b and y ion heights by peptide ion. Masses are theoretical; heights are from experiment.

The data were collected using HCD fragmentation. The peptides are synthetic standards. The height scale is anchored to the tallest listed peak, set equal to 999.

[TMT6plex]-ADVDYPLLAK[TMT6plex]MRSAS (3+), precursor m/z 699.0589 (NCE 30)
> 301.207: 50 (b(1))
> 416.234: 160 (b(2))
> 420.220: 10 (y(4))
> 490.281: 20 (y(7)++)
> 515.303: 20 (b(3))
> 546.823: 30 (y(8)++)
> 551.261: 30 (y(5))
> 630.330: 649 (b(4))
> 651.892: 100 (y(10)++)
> 733.424: 999 (y(11)++)
> 772.958: 60 (b(10)++)
> 790.937: 30 (y(12)++)
> 793.393: 150 (b(5))
> 838.478: 20 (b(11)++)
> 840.471: 120 (y(13)++)
> 897.985: 20 (y(14)++)
> 908.518: 20 (y(6))
> 979.556: 40 (y(7))
> 1003.530: 50 (b(7))
> 1092.640: 20 (y(8))
> 1302.776: 10 (y(10))

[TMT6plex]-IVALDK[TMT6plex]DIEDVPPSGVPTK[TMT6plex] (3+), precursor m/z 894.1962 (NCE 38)
> 287.692: 20 (y(3)++)
> 343.254: 190 (b(1))
> 376.276: 150 (y(1))
> 442.323: 110 (b(2))
> 457.779: 30 (y(7)++)
> 477.323: 40 (y(2))
> 506.305: 410 (y(8)++)
> 513.360: 80 (b(3))
> 549.868: 30 (b(6)++)
> 574.376: 939 (y(3))
> 607.381: 320 (b(7)++)
> 626.444: 40 (b(4))
> 663.924: 50 (b(8)++)
> 673.445: 40 (y(4))
> 728.445: 90 (b(9)++)
> 730.466: 60 (y(5))
> 741.471: 130 (b(5))
> 785.958: 999 (b(10)++)
> 817.498: 70 (y(6))
> 835.492: 180 (b(11)++)
> 884.019: 40 (b(12)++)
> 914.551: 140 (y(7))
> 970.559: 10 (y(14)++)
> 1004.572: 10 (b(15)++)
> 1011.604: 300 (y(8))
> 1110.672: 50 (y(9))
> 1169.667: 10 (y(18)++)
> 1213.756: 30 (b(7))
> 1225.699: 10 (y(10))
> 1570.909: 60 (b(10))
> 1669.978: 20 (b(11))

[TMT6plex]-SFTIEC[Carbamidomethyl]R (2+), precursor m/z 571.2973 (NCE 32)
> 175.119: 260 (y(1))
> 317.202: 140 (b(1))
> 335.150: 999 (y(2))
> 464.192: 30 (y(3))
> 464.271: 100 (b(2))
> 565.318: 360 (b(3))
> 577.276: 40 (y(4))
> 678.402: 330 (b(4))
> 807.445: 899 (b(5))
> 825.392: 150 (y(6))
> 967.476: 140 (b(6))

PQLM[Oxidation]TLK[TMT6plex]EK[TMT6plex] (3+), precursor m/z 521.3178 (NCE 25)
> 226.119: 410 (b(2))
> 339.203: 110 (b(3))
> 376.276: 70 (y(1))
> 431.792: 160 (y(3)++)
> 486.238: 70 (b(4))
> 488.334: 130 (y(4)++)
> 505.318: 110 (y(2))
> 529.318: 80 (b(7)++)
> 538.858: 280 (y(5)++)
> 587.286: 10 (b(5))
> 593.839: 10 (b(8)++)
> 612.375: 370 (y(6)++)
> 668.917: 999 (y(7)++)
> 700.370: 20 (b(6))
> 732.947: 150 (y(8)++)

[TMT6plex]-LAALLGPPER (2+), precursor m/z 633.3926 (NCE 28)
> 175.119: 999 (y(1))
> 343.254: 969 (b(1))
> 401.214: 30 (y(3))
> 414.291: 500 (b(2))
> 485.328: 460 (b(3))
> 498.267: 240 (y(4))
> 555.289: 370 (y(5))
> 598.413: 549 (b(4))
> 668.373: 220 (y(6))
> 711.497: 350 (b(5))
> 768.518: 440 (b(6))
> 781.457: 90 (y(7))
> 852.494: 140 (y(8))
> 1091.666: 40 (b(9))

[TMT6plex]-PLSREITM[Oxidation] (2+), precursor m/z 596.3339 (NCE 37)
> 166.053: 799 (y(1))
> 267.101: 599 (y(2))
> 342.224: 400 (b(4)++)
> 406.745: 999 (b(5)++)
> 440.307: 400 (b(2))
> 463.287: 400 (b(6)++)
> 513.811: 799 (b(7)++)
> 527.339: 400 (b(3))
> 812.483: 400 (b(5))

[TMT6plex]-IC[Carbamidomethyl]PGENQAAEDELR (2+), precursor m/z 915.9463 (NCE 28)
> 175.119: 370 (y(1))
> 288.203: 629 (y(2))
> 343.254: 999 (b(1))
> 417.246: 779 (y(3))
> 503.285: 949 (b(2))
> 532.273: 240 (y(4))
> 657.359: 60 (b(4))
> 661.315: 60 (y(5))
> 664.807: 50 (y(12)++)
> 732.352: 70 (y(6))
> 744.823: 180 (y(13)++)
> 786.402: 190 (b(5))
> 803.389: 100 (y(7))
> 900.445: 120 (b(6))
> 931.448: 40 (y(8))
> 1028.503: 100 (b(7))
> 1045.491: 140 (y(9))
> 1099.540: 90 (b(8))
> 1170.578: 70 (b(9))
> 1231.555: 50 (y(11))
> 1299.620: 70 (b(10))
> 1328.608: 330 (y(12))
> 1414.647: 140 (b(11))
> 1488.638: 200 (y(13))
> 1656.774: 30 (b(13))

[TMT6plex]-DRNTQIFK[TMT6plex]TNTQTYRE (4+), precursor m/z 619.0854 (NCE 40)
> 148.060: 222 (y(1))
> 251.153: 777 (b(2)++)
> 304.162: 222 (y(2))
> 308.174: 481 (b(3)++)
> 345.197: 666 (b(1))
> 358.698: 296 (b(4)++)
> 422.727: 999 (b(5)++)
> 467.225: 333 (y(3))
> 479.269: 518 (b(6)++)
> 487.957: 407 (b(8)+++)
> 501.298: 111 (b(2))
> 521.640: 259 (b(9)+++)
> 552.804: 333 (b(7)++)
> 559.654: 814 (b(10)+++)
> 568.273: 629 (y(4))
> 593.337: 666 (b(11)+++)
> 615.341: 666 (b(3))
> 636.023: 851 (b(12)+++)
> 669.706: 518 (b(13)+++)
> 685.367: 518 (y(9)++)
> 696.331: 444 (y(5))
> 710.382: 259 (y(15)+++)
> 716.389: 185 (b(4))
> 724.060: 370 (b(14)+++)
> 758.901: 925 (y(10)++)
> 797.379: 407 (y(6))
> 815.444: 592 (y(11)++)
> 838.978: 111 (b(10)++)
> 844.447: 148 (b(5))
> 879.473: 148 (y(12)++)
> 911.422: 333 (y(7))
> 929.997: 74 (y(13)++)
> 957.531: 74 (b(6))
> 987.018: 185 (y(14)++)
> 1012.469: 518 (y(8))
> 1104.600: 111 (b(7))

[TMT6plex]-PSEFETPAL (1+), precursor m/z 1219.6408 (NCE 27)
> 300.192: 20 (y(3))
> 401.239: 10 (y(4))
> 414.255: 40 (b(2))
> 543.298: 160 (b(3))
> 690.366: 150 (b(4))
> 819.409: 460 (b(5))
> 920.456: 999 (b(6))
> 1017.509: 20 (b(7))
> 1088.546: 130 (b(8))

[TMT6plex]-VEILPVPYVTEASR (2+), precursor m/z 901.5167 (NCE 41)
> 175.119: 180 (y(1))
> 262.151: 30 (y(2))
> 329.239: 300 (b(1))
> 333.188: 160 (y(3))
> 458.281: 999 (b(2))
> 462.231: 40 (y(4))
> 563.278: 40 (y(5))
> 571.365: 380 (b(3))
> 662.347: 30 (y(6))
> 684.449: 270 (b(4))
> 781.502: 40 (b(5))
> 825.410: 10 (y(7))
> 880.570: 100 (b(6))
> 922.463: 100 (y(8))
> 1021.531: 10 (y(9))
> 1118.584: 190 (y(10))
> 1231.668: 60 (y(11))
> 1344.752: 40 (y(12))
> 1473.795: 40 (y(13))
> 1627.914: 10 (b(13))

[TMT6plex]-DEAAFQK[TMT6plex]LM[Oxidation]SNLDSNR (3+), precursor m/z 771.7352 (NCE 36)
> 175.119: 300 (y(1))
> 289.162: 50 (y(2))
> 345.197: 225 (b(1))
> 376.194: 999 (y(3))
> 474.240: 175 (b(2))
> 491.221: 50 (y(4))
> 545.277: 125 (b(3))
> 604.305: 50 (y(5))
> 616.314: 200 (b(4))
> 624.853: 375 (b(7)++)
> 681.395: 200 (b(8)++)
> 718.348: 75 (y(6))
> 754.913: 25 (b(9)++)
> 763.382: 100 (b(5))
> 805.380: 75 (y(7))
> 891.441: 75 (b(6))
> 969.506: 50 (b(13)++)